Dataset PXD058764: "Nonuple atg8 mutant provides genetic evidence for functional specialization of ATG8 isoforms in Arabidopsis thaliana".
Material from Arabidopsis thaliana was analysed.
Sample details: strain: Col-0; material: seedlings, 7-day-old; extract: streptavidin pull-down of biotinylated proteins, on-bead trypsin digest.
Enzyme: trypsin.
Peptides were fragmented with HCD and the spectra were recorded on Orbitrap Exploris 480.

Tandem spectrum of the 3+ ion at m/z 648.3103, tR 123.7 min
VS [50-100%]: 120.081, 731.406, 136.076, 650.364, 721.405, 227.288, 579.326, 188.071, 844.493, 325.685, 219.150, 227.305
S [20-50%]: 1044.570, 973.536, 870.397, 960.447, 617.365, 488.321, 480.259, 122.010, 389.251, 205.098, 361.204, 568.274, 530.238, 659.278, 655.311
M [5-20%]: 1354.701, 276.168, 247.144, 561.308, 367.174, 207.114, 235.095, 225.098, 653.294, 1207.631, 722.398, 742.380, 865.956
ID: HSAALVAAC[+45.9877]ISTIEHSTW - 0.99
PTMs: methylthio (MMTS) blocking on C9
Molecular formula: C84H131N23O26S2
Calculated mass: 1941.9077 Da
Share of listed intensity explained: 33%
Bonds covered: 11 of 17
Observed mass: 1941.909 Da
Termini: one end was not made by the enzyme
Residues whose order the peaks leave open: H1-S2, S11-I13, H15-T17
Peak labels: 205.098 = y1; 225.098 = b2; 325.685 = b7++; 361.204 = b8++; 367.174 = b4; 480.259 = b5; 530.238 = y4; 579.326 = b6; 650.364 = b7; 659.278 = y5; 721.405 = b8; 870.397 = b9; 960.447 = y8